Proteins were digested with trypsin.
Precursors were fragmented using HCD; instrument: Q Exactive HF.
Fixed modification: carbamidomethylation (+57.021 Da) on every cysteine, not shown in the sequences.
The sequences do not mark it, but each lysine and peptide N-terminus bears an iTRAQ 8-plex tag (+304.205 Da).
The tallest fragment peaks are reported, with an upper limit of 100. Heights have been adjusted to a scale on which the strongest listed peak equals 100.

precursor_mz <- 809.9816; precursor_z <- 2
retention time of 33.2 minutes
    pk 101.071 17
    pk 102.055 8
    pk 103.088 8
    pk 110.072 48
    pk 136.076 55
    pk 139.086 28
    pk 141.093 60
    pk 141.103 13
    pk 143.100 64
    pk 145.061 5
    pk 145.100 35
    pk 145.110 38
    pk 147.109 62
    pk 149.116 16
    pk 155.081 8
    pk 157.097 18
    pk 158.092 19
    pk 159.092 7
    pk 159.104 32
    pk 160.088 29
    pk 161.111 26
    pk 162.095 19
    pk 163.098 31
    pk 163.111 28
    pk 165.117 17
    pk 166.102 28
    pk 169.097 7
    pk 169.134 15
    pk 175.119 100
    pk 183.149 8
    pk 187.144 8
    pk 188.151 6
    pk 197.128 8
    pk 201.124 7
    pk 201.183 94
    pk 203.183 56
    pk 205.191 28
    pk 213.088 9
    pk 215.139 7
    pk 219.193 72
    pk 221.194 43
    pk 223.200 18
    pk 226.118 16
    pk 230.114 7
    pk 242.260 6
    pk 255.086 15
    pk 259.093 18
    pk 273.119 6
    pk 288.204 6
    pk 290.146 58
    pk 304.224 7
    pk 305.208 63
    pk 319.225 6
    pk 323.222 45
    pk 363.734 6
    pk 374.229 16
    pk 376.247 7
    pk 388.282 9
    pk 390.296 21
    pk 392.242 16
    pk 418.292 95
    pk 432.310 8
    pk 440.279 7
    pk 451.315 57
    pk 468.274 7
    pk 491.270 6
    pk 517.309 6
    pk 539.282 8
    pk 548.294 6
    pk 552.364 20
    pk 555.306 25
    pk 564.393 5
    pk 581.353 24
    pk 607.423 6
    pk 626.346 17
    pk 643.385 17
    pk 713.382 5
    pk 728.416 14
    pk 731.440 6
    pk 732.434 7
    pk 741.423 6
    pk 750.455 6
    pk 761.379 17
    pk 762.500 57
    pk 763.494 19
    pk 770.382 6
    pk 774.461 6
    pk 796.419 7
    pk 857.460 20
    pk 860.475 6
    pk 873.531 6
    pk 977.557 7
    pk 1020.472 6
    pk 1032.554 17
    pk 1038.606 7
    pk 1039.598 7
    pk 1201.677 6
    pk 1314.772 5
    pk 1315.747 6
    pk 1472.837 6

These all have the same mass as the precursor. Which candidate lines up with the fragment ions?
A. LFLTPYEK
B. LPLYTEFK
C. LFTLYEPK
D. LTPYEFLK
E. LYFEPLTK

E

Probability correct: 0.99
Identified fragments:
y(1) 451.315
y(2) 552.364
y(4) 762.500
y(6) 1038.606
y(7) 1201.677
b(1) 418.292
b(2) 581.353
b(3) 728.416
b(4) 857.460
y(5)-H2O 873.531
a(1) 390.296
immonium E 102.055
immonium Y 136.076
tag ion 305.208